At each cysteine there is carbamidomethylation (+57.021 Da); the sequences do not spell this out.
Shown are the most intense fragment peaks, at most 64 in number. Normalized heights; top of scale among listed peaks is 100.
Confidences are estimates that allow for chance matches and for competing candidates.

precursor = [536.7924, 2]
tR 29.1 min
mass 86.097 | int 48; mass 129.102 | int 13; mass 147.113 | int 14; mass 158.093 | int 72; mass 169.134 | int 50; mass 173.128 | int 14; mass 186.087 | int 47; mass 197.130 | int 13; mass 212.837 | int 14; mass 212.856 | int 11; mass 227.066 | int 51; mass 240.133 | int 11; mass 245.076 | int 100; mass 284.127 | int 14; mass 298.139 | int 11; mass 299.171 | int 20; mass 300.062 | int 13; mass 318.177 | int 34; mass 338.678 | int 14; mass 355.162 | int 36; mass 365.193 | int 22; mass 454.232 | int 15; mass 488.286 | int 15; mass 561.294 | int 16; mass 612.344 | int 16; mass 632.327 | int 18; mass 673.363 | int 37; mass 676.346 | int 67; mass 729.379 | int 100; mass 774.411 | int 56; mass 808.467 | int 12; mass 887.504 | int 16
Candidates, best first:
- NALTGQGIGGGK - 99%
Mods: none | Formula: C44H77N15O16 | Matched intensity: 36% | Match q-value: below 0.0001 | Source protein: NADP-specific glutamate dehydrogenase (gdhA, A0ACD4B3I3) | Precursor neutral mass: 1071.570 Da
Assigned peaks: 86.10 (immonium L/I) | 129.10 (y1-H2O) | 147.11 (y1) | 158.09 (a2) | 186.09 (b2) | 299.17 (b3) | 318.18 (y4) | 488.29 (y6) | 673.36 (y8) | 774.41 (y9)

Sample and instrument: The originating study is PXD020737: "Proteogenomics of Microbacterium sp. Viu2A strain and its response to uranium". The sample was prepared from Microbacterium sp. Sample details: strain: Viu2A. Protein digestion was performed with trypsin. Instrument: Q Exactive HF.